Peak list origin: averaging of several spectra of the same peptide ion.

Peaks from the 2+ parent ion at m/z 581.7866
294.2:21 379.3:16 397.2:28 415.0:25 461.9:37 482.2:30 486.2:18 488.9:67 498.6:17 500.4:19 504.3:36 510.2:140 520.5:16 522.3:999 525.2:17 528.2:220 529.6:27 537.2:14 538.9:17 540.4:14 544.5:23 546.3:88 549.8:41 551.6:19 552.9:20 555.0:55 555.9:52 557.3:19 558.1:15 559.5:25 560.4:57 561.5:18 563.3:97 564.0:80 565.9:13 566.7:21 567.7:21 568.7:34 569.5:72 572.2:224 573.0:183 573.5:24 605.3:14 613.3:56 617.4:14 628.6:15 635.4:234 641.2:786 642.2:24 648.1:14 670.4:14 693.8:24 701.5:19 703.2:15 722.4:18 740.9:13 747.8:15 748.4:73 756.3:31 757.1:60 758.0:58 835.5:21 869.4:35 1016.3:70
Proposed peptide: Q(pyro)ESSLIDLM(ox)K (confidence 99%)
Modified residues: cyclisation to pyroglutamate on Q1 and oxidation on M9 | Theoretical neutral mass: 1161.5587 Da | Explained intensity: 62% | Protein's organism: Schizosaccharomyces pombe | Residues the ladder does not order: Q1-E2
Assignments:
294.2 y2
522.3 y4
635.4 y5
748.4 y6
835.5 y7
461.9 y8²⁺
415.0 b4
528.2 b5
641.2 b6
756.3 b7
869.4 b8
1016.3 b9
504.3 y4-H2O
397.2 b4-H2O
510.2 b5-H2O
613.3 a6
642.2 b6 isotope

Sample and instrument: Species sampled: Schizosaccharomyces pombe. The data were collected using CID fragmentation. Fragment m/z values are accurate only to about 0.5.